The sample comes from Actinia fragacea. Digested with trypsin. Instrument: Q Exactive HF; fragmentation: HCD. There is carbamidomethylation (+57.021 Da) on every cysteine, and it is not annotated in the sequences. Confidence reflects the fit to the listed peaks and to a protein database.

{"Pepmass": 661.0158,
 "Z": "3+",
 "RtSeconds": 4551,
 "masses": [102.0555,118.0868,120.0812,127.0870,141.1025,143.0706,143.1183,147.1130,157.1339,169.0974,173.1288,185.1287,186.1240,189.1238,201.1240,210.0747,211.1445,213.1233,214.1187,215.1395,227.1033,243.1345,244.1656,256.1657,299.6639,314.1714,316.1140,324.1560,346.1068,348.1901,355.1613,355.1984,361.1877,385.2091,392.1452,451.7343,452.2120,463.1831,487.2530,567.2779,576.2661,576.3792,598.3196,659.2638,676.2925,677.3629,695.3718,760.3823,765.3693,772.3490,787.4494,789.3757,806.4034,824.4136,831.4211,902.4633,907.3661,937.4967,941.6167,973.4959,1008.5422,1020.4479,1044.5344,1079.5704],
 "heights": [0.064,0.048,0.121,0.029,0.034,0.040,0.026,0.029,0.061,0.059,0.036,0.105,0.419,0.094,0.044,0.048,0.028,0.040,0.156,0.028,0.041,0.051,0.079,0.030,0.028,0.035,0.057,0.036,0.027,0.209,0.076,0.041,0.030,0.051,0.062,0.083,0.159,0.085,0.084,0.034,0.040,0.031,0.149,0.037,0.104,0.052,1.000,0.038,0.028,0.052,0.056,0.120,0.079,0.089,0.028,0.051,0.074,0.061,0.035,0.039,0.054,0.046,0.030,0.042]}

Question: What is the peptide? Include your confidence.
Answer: NVFDEAILAALEPPEQPK (0.99)

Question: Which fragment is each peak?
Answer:
* 695.3718 = y6
* 186.1240 = a2
* 348.1901 = y6²⁺
* 452.2120 = internal PPEQ
* 214.1187 = b2
* 598.3196 = y5
* 120.0812 = Imm-F
* 789.3757 = b7
* 185.1287 = internal AI
* 676.2925 = b6
* 824.4136 = y7
* 463.1831 = internal FDEA
* 806.4034 = y7-H2O
* 244.1656 = y2
* 355.1613 = internal PEQ
* 102.0555 = Imm-E
* 392.1452 = internal FDE
* 937.4967 = y8
* 157.1339 = internal AI-CO
* 316.1140 = internal DEA
* 1008.5422 = y9
* 677.3629 = y6-H2O
* 772.3490 = b7-NH3
* 243.1345 = internal LE
* 385.2091 = internal AALE
* 902.4633 = b8
* 1079.5704 = y10
* 355.1984 = y3-NH3
* 227.1033 = internal EP
* 973.4959 = b9
* 659.2638 = b6-NH3
* 324.1560 = internal EPP
* 314.1714 = internal EAI
* 1044.5344 = b10
* 361.1877 = b3
* 256.1657 = internal LAA
* 147.1130 = y1
* 299.6639 = y5²⁺
* 215.1395 = internal LE-CO